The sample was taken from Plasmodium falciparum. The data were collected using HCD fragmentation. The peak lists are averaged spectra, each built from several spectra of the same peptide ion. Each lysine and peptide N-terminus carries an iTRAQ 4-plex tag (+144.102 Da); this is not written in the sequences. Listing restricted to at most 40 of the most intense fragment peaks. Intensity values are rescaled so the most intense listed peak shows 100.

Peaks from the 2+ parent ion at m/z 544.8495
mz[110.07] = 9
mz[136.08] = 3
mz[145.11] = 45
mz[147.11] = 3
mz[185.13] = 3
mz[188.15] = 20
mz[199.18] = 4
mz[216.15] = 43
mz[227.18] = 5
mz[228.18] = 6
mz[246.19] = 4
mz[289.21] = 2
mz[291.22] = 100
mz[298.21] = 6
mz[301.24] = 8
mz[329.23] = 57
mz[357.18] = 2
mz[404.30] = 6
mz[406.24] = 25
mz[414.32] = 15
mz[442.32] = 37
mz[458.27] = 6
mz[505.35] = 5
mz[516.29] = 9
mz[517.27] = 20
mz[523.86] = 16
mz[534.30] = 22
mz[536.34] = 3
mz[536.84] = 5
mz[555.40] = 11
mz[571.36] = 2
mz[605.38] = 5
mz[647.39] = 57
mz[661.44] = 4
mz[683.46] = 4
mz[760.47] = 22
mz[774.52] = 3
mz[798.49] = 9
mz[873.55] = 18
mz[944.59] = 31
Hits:
1) ALILQDK (confidence 0.99)
Molecular formula: C44[13C]6H89N11[15N]2O13; Calculated mass: 1087.6845 Da
Peak identities: y(1) 291.22, y(4) 647.39, b(2) 329.23, whole tag 145.11, b(1) 216.15, b(3) 442.32, y(2) 406.24, y(5) 760.47, y(3) 534.30, a(1) 188.15, y(3)-NH3 517.27, y(6) 873.55, a(3) 414.32, b(4) 555.40, y(3)-H2O 516.29, b(6) 798.49, a(2) 301.24, internal LI 227.18, internal LI-CO 199.18, b(5) 683.46, prec-NH3 2+ 536.34, internal LQD 357.18